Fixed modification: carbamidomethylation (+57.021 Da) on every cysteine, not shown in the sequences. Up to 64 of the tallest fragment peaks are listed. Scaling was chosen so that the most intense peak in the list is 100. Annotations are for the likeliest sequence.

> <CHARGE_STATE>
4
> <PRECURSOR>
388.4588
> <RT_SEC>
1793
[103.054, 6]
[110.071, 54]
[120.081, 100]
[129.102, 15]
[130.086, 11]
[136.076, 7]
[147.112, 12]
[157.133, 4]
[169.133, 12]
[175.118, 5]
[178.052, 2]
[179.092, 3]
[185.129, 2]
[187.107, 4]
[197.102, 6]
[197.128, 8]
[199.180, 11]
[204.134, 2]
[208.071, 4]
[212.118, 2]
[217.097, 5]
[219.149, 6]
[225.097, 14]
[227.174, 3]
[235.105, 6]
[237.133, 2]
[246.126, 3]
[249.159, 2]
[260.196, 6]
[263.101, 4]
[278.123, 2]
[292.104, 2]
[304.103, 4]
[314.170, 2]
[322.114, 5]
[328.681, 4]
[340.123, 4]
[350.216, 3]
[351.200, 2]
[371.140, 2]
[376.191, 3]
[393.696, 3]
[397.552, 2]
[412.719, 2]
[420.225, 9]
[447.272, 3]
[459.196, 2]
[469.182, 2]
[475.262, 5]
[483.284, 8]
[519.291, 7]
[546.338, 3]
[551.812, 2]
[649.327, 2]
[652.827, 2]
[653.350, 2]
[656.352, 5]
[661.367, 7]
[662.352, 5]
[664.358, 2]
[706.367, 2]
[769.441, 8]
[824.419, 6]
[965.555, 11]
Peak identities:
ion	m/z
y1+ +K	147.11
y2+ +L	260.20
y3+ +C	420.23
y4+ +V	519.29
y5+ +H	656.35
y5++	328.68
y6+ +L	769.44
y8+ +PV	965.56
y8++	483.28
y9++ +H	551.81
y1-H2O+	129.10
y1-NH3+	130.09
a2+	219.15
internal PV-CO	169.13
internal SH-CO	197.10
internal PV	197.13
internal SH	225.10
internal FD-CO	235.11
internal HV	237.13
internal FD	263.10
internal DSH-H2O	322.11
internal DSH	340.12
internal VLH	350.22
internal HPVL	447.27
internal PVLHV	546.34
internal PVLHVC	706.37
imm H	110.07
imm F	120.08
Candidate sequences:
#1 VFDSHPVLHVCLK (99%)
Modifications: only the fixed ones | Monoisotopic mass: 1549.8075 Da | Precursor mass error: -0.9 ppm | Matched intensity: 72% | Backbone bonds with an ion: 8 of 12 | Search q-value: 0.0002 | Protein match: Fanconi anemia group D2 protein (FANCD2, Q9BXW9) | Neutral mass: 1549.806 Da | Residues whose order the peaks leave open: V1-S4, P6-V7

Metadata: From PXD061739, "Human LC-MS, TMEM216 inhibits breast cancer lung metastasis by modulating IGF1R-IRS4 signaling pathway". Material from Homo sapiens was analysed. Anti-Flag affinity purification from Flag-TMEM216 293FT cell extracts, SDS-PAGE with Coomassie staining, band excision, trypsin digestion, nanoLC-MS/MS on Q Exactive, MASCOT search. Experimental condition: strain: 293FT; material: cells; genotype: Flag-TMEM216 expression; treatment: Flag pull-down, bait TMEM216; extract: anti-Flag affinity eluate, SDS-PAGE gel band. The peptides result from digestion with trypsin. Note that the data were acquired on Q Exactive with HCD fragmentation.